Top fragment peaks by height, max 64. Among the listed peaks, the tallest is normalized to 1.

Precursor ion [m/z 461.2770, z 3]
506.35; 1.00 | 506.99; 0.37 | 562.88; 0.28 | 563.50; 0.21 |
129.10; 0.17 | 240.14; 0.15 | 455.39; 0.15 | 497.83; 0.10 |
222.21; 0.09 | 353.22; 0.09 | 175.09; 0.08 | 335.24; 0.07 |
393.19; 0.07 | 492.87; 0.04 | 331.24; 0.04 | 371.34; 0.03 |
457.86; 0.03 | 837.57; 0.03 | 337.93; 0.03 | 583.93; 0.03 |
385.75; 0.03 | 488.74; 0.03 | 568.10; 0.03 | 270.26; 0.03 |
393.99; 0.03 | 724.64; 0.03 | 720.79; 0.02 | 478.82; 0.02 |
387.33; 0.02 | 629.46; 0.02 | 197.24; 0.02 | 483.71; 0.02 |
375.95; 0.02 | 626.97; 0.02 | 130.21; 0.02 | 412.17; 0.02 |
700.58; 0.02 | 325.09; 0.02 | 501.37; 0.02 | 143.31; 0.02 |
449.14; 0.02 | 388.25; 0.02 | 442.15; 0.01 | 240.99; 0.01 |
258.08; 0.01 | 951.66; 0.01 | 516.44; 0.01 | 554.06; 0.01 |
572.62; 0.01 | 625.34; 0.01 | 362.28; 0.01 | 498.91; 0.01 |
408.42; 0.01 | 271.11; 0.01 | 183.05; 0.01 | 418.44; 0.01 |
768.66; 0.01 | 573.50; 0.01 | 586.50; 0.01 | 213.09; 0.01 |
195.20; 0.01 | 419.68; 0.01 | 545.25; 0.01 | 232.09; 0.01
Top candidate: EKLPERIEVIR
Certainty: 0.99
Precursor mass error: +0.2 ppm | Explained intensity: 52% | Cleavages seen: 7 of 10 | Source protein: Pyruvate kinase (pyk, A0A1S1P7P5) | Precursor neutral mass: 1380.809 Da | Residues whose order the peaks leave open: E1-K2, I7-E8, V9-I10
Marked peaks: 175.09 = y1, 387.33 = y3, 629.46 = y5, 393.19 = y6(2+), 457.86 = y7(2+), 506.35 = y8(2+), 337.93 = y8(3+), 562.88 = y9(2+), 371.34 = b3, 270.26 = y2-H2O, 240.14 = b2-H2O, 353.22 = b3-H2O, 455.39 = precursor-H2O(3+)

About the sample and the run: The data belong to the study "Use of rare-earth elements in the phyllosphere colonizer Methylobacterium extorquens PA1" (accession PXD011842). The sample analysed here came from Methylorubrum extorquens PA1. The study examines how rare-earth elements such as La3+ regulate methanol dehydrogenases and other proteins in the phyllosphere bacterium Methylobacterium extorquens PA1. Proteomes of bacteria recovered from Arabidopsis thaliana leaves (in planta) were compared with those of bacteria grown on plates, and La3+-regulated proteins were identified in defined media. The sample: strain: PA1; material: bacterial cells. enzyme=trypsin. Instrument: Orbitrap Fusion (fragmentation by HCD). MS2 resolution: low (0.5 m/z tolerance).